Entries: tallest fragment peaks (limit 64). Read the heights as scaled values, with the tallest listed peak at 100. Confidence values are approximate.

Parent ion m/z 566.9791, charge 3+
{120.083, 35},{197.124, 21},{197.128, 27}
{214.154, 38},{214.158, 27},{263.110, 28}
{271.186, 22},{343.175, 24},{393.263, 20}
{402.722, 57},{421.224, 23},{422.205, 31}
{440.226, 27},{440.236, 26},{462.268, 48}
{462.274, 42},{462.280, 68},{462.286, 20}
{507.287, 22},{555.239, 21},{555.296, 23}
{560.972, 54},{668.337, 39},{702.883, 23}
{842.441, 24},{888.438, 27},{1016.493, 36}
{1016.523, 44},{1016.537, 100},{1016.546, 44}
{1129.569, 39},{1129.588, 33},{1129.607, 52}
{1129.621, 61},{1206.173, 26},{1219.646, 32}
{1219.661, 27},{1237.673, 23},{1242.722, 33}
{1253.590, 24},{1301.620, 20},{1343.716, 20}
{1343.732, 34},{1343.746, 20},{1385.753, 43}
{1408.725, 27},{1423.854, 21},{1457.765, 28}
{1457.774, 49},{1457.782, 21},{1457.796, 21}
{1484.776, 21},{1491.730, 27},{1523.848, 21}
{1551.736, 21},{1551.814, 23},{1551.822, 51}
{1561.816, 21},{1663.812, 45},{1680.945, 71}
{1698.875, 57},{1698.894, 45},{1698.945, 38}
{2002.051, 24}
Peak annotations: F immonium 120.08 | a2 214.15 | internal DAR 343.18 | y7++ 402.72 | internal PDAR 440.23 | y4 462.27 | parent-H2O+++ 560.97 | y9 1016.52 | y10 1129.61 | b11-H2O 1219.65 | b11 1237.67 | y12 1343.73 | y13 1457.77
Proposed sequence: QLNTILPDARDPAFK
Confidence in the match: high
Precursor error: +3.2 ppm; Cleavages seen: 6 of 14; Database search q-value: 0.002; Order not fixed by the main ion series: Q1-L2, T4-I5, P7-D8, A9-D11, P12-K15

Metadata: The sample was taken from Homo sapiens. Conditions of this sample: run type: fraction series; strain: IHW09023; material: HLA-homozygous B lymphoblastoid cells; medium: RPMI with 15% fetal bovine serum and sodium pyruvate; extract: HLA-DQ-bound peptides (SPVL3 antibody affinity eluate); fraction: RP-HPLC fraction 21. There was no protease digestion in this experiment. Data were collected on TripleTOF 5600.